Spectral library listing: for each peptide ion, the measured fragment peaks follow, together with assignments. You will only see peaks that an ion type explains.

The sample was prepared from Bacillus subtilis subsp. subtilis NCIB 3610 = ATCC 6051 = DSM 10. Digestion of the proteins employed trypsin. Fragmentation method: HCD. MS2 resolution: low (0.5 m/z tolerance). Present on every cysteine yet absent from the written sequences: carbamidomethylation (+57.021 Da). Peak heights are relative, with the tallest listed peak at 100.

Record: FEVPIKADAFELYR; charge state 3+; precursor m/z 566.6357
picco 249.2: 79 "a2"
picco 277.2: 100 "b2"
picco 451.2: 19 "y3"
picco 557.2: 58 "y9²⁺"
picco 560.9: 17 "p-H2O³⁺"
picco 580.2: 14 "y4"
picco 604.3: 39 "y10-H2O²⁺"
picco 662.2: 97 "y11²⁺"
picco 711.8: 47 "y12²⁺"
picco 798.3: 15 "y6"
picco 913.3: 16 "y7"
picco 984.4: 32 "y8"
picco 1112.5: 21 "y9"
Est. probability: 99%

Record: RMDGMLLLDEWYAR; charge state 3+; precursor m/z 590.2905
picco 246.1: 19 "y2"
picco 362.8: 19 "y5²⁺"
picco 403.2: 15 "b3"
picco 409.2: 31 "y3"
picco 460.1: 14 "b4"
picco 477.1: 24 "y7²⁺"
picco 584.4: 34 "p-H2O³⁺"
picco 595.2: 52 "y4"
picco 596.2: 15 "y4 isotope"
picco 676.2: 27 "a6"
picco 686.3: 23 "b6-H2O"
picco 704.2: 100 "b6"
picco 705.3: 25 "b6 isotope"
picco 724.3: 40 "y5"
picco 725.4: 14 "y5 isotope"
picco 817.3: 92 "b7"
picco 818.4: 24 "b7 isotope"
picco 839.2: 82 "y6"
picco 840.3: 27 "y6 isotope"
picco 952.4: 54 "y7"
Est. probability: 99%

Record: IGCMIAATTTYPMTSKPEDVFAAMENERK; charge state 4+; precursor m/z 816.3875
picco 303.1: 28 "y2"
picco 331.1: 73 "b3"
picco 434.1: 15 "a4"
picco 462.0: 27 "b4"
picco 547.2: 24 "a5"
picco 675.1: 21 "y5"
picco 768.7: 32 "y13²⁺"
picco 806.2: 20 "y6"
picco 877.2: 31 "y7"
picco 948.3: 26 "y8"
picco 949.4: 16 "y8 isotope"
picco 1040.7: 100 "y18²⁺"
picco 1122.4: 21 "y19²⁺"
picco 1173.0: 23 "y20²⁺"
Est. probability: 99%

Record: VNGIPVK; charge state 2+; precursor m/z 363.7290
picco 214.1: 8 "b2"
picco 229.1: 4 "y2-NH3"
picco 246.2: 15 "y2"
picco 271.2: 7 "b3"
picco 325.2: 5 "y3-H2O"
picco 343.2: 100 "y3"
picco 513.3: 17 "y5"
picco 610.3: 16 "y6-NH3"
picco 611.3: 4 "y6-NH3 isotope"
picco 627.2: 33 "y6"
picco 628.2: 7 "y6 isotope"
Est. probability: 99%